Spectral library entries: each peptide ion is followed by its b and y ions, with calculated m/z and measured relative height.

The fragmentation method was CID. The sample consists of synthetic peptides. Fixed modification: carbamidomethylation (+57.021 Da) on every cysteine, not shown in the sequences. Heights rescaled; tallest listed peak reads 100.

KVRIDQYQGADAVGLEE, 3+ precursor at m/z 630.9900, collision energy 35
872.455 100% "b16²⁺",
807.934 77% "b15²⁺",
722.881 25% "b13²⁺",
751.392 17% "b14²⁺",
277.103 6% "y2",
881.934 5% "y16²⁺",
673.347 5% "b12²⁺",
516.285 5% "b8²⁺",
612.383 4% "b5",
447.209 4% "y4",
617.314 3% "y6",
546.277 2% "y5",
580.315 2% "b10²⁺",
732.341 1% "y7",
860.400 1% "y9",
452.256 1% "b7²⁺",
832.400 1% "y15²⁺",
390.187 1% "y3",
803.378 1% "y8",
637.828 1% "b11²⁺",
903.505 1% "b7",
740.441 1% "b6",
1031.563 1% "b8",
497.356 1% "b4",
249.182 1% "b4²⁺",
306.695 1% "b5²⁺",
384.272 1% "b3",
228.171 1% "b2",
988.458 1% "y10",
1088.585 1% "b9",
1159.622 1% "b10",
1274.649 1% "b11",
1151.521 1% "y11",
1279.580 1% "y12"

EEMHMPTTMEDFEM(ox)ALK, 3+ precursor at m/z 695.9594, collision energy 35
913.841 100% "b15²⁺",
970.383 91% "b16²⁺",
869.407 72% "y7",
998.450 43% "y8",
914.393 39% "y15²⁺",
607.312 35% "y5",
666.749 34% "b11²⁺",
754.380 28% "y6",
565.249 28% "y9²⁺",
609.235 26% "b10²⁺",
658.232 25% "b5",
957.380 19% "b8",
544.714 17% "b9²⁺",
478.269 17% "y4",
740.283 15% "b12²⁺",
1129.490 12% "y9",
878.322 11% "b14²⁺",
755.285 11% "b6",
527.192 10% "b4",
499.729 8% "y8²⁺",
615.773 8% "y10²⁺",
666.297 8% "y11²⁺",
479.194 7% "b8²⁺",
1088.421 7% "b9",
714.823 7% "y12²⁺",
377.694 6% "y6²⁺",
780.343 6% "y13²⁺",
331.234 6% "y3",
804.804 5% "b13²⁺",
260.197 5% "y2",
428.670 5% "b7²⁺",
978.914 5% "y16²⁺",
435.207 4% "y7²⁺",
1217.464 4% "b10",
390.133 3% "b3",
329.620 2% "b5²⁺",
1332.490 2% "b11",
378.146 2% "b6²⁺",
259.092 2% "b2",
1230.538 2% "y10",
304.160 1% "y5²⁺",
239.638 1% "y4²⁺",
264.100 1% "b4²⁺",
1331.586 1% "y11"

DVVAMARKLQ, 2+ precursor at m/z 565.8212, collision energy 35
458.773 100% "y8²⁺",
817.471 65% "y7",
492.787 55% "b9²⁺",
746.434 47% "y6",
615.394 35% "y5",
409.239 35% "y7²⁺",
508.308 33% "y9²⁺",
984.566 31% "b9",
871.482 31% "b8",
215.103 27% "b2",
314.171 24% "b3",
385.208 22% "b4",
916.540 22% "y8",
544.357 14% "y4",
743.387 10% "b7",
260.160 9% "y2",
388.255 8% "y3",
373.721 6% "y6²⁺",
516.249 5% "b5",
436.245 2% "b8²⁺",
372.197 2% "b7²⁺",
308.200 1% "y5²⁺",
587.286 1% "b6",
1015.608 1% "y9"

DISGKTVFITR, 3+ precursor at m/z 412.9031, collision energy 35
504.795 100% "y9²⁺",
229.118 9% "b2",
536.319 5% "y4",
268.663 4% "y4²⁺",
461.279 3% "y8²⁺",
389.251 3% "y3",
276.167 2% "y2",
701.383 2% "b7",
351.195 1% "b7²⁺",
424.729 1% "b8²⁺",
316.150 1% "b3",
481.271 1% "b9²⁺",
602.314 1% "b6",
368.721 1% "y6²⁺",
195.129 1% "y3²⁺",
175.119 1% "y1",
848.451 1% "b8",
501.267 1% "b5",
736.435 1% "y6",
318.197 1% "y5²⁺",
531.795 1% "b10²⁺",
432.769 1% "y7²⁺",
561.338 1% "y10²⁺",
635.388 1% "y5",
301.661 1% "b6²⁺",
373.172 1% "b4",
251.137 1% "b5²⁺",
961.535 1% "b9"

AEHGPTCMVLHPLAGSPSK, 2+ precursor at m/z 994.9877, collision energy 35
894.948 100% "y17²⁺",
756.425 58% "y8",
1233.550 46% "b11",
893.484 23% "y9",
1096.491 22% "b10",
826.418 16% "y16²⁺",
1594.808 13% "y15",
1651.829 12% "y16",
1006.568 11% "y10",
1105.636 9% "y11",
983.407 8% "b9",
1514.724 8% "b14",
1236.677 7% "y12",
921.935 7% "b18²⁺",
546.288 6% "y6",
1443.687 6% "b13",
884.339 6% "b8",
475.251 6% "y5",
829.893 6% "b16²⁺",
331.198 6% "y3",
753.298 6% "b7",
395.167 5% "b4",
1396.708 4% "y13",
959.469 4% "y18²⁺",
1658.778 4% "b16",
659.372 4% "y7",
878.419 3% "b17²⁺",
338.146 3% "b3",
797.908 3% "y15²⁺",
722.347 3% "b13²⁺",
418.230 2% "y4",
1571.746 2% "b15",
786.377 2% "b15²⁺",
593.268 2% "b6",
617.279 1% "b11²⁺",
1497.755 1% "y14",
698.857 1% "y13²⁺",
1330.603 1% "b12",
749.381 1% "y14²⁺",
553.322 1% "y11²⁺",
492.207 1% "b9²⁺",
492.220 1% "b5",
1788.888 1% "y17",
447.246 1% "y9²⁺",
1755.831 1% "b17"

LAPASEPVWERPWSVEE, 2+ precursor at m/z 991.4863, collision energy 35
899.426 100% "y15²⁺",
1413.680 20% "y11",
1217.559 8% "y9",
917.960 7% "b16²⁺",
853.438 7% "b15²⁺",
1236.637 6% "b11",
902.437 6% "y7",
746.336 5% "y6",
569.293 4% "b6",
1031.479 4% "y8",
1080.536 3% "b10",
765.414 3% "b8",
951.493 2% "b9",
1629.754 2% "y13",
1519.769 2% "b13",
1542.722 2% "y12",
1705.870 1% "b15",
803.904 1% "b14²⁺",
934.944 1% "y16²⁺",
760.388 1% "b13²⁺",
815.381 1% "y13²⁺",
463.203 1% "y4",
353.218 1% "b4",
1316.627 1% "y10",
1606.801 1% "b14",
1797.844 1% "y15",
440.250 1% "b5",
707.344 1% "y11²⁺",
376.171 1% "y3",
771.865 1% "y12²⁺",
1700.792 1% "y14",
666.346 1% "b7",
282.181 1% "b3",
649.283 1% "y5",
609.283 1% "y9²⁺",
1333.690 1% "b12",
667.349 1% "b12²⁺"

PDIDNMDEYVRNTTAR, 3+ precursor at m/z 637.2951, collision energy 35
849.399 100% "y14²⁺",
792.857 75% "y13²⁺",
906.913 67% "y15²⁺",
735.344 59% "y12²⁺",
555.241 37% "b5",
555.289 37% "y9²⁺",
678.322 17% "y11²⁺",
612.802 16% "y10²⁺",
441.198 11% "b4",
213.087 10% "b2",
801.308 6% "b7",
490.767 6% "y8²⁺",
326.171 4% "b3",
562.294 2% "y5",
359.701 2% "y6²⁺",
409.236 2% "y7²⁺",
832.865 1% "b14²⁺",
817.464 1% "y7",
686.281 1% "b6",
930.351 1% "b8",
674.796 1% "b11²⁺",
731.817 1% "b12²⁺",
448.251 1% "y4",
868.383 1% "b15²⁺",
782.341 1% "b13²⁺",
246.156 1% "y2",
1093.414 1% "b9",
980.527 1% "y8",
1109.570 1% "y9",
347.204 1% "y3",
1192.483 1% "b10",
1224.597 1% "y10",
1462.627 1% "b12",
1348.584 1% "b11"